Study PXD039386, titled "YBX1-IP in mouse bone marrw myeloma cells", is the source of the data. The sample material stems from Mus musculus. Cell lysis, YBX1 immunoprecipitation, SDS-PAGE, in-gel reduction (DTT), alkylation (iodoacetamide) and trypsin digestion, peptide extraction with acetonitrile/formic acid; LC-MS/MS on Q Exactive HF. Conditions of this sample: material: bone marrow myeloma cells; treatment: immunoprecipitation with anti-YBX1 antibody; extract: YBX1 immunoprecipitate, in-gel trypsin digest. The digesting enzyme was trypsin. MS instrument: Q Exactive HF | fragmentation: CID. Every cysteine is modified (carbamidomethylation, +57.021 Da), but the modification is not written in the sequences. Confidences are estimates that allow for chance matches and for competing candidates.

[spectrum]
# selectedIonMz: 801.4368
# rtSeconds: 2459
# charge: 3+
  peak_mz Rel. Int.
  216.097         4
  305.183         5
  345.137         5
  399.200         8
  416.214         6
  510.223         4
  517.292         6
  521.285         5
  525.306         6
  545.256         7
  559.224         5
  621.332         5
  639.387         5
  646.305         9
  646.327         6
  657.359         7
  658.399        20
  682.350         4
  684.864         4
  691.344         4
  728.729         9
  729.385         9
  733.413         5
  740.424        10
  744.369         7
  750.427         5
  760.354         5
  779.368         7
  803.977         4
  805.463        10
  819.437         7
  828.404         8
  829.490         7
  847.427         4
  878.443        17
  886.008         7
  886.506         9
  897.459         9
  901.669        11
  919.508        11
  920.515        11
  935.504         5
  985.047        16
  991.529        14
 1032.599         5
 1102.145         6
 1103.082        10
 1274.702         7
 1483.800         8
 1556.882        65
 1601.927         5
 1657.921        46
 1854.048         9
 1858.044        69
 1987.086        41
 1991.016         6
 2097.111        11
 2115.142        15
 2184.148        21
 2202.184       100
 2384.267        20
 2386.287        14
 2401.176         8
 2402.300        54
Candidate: TVSQESLTPGKLEINFEQLLR
Assignment confidence: almost certain
Mods: none
Bond coverage: 13 of 20
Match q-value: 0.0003
Species: Mus musculus
Neutral mass: 2401.289 Da
Interpreted peaks: y5 (658.40), y6 (805.46), y7 (919.51), y8 (1032.60), y10 (1274.70), y13 (1556.88), y14 (1657.92), y15^2+ (886.01), y16 (1858.04), y17 (1987.09), y18 (2115.14), y19 (2202.18), b4 (416.21), b5 (545.26), b12^2+ (621.33), b14 (1483.80), y16-H2O^2+ (920.52), y17-H2O^2+ (985.05), y19-H2O (2184.15), b8-H2O (828.40), b19-H2O (2097.11), precursor (2402.30), internal SQ (216.10), internal PGKLE (525.31), y15^2+ isotope (886.51)